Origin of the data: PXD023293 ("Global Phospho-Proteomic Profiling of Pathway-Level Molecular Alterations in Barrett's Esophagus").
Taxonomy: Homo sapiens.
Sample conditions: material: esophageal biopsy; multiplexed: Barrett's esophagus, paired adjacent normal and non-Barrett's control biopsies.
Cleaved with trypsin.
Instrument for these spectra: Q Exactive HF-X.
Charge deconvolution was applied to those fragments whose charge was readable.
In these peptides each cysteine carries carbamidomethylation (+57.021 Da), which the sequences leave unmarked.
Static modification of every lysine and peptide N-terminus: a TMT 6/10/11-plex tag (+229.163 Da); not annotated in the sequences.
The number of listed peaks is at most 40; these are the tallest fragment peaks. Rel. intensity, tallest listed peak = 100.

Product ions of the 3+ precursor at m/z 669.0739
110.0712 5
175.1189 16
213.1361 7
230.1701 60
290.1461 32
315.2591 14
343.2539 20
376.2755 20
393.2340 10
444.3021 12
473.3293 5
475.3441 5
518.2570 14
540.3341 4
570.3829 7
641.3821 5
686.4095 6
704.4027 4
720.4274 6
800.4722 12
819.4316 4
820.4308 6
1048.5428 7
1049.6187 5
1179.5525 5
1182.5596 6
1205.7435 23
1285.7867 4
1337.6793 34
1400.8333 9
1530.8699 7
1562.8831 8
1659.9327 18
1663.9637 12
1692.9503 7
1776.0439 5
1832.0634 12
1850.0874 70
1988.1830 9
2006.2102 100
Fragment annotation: 376.2755 (y1); 475.3441 (y2); 720.4274 (y4); 1205.7435 (y6); 343.2539 (b1); 444.3021 (b2); 800.4722 (b5); 1285.7867 (b7); 1530.8699 (b9); 315.2591 (a1); 230.1701 (cleaved tag)
Best hit: ITLQDKQNMVK (0.99)
Mods: only the fixed ones
Precursor error: -0.6 ppm
Cleavages seen: 6 of 10
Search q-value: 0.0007
From protein: Sorting nexin-9 (SNX9, Q9Y5X1)
Position in protein: 529-539
Species: Homo sapiens
Neutral mass: 2004.200 Da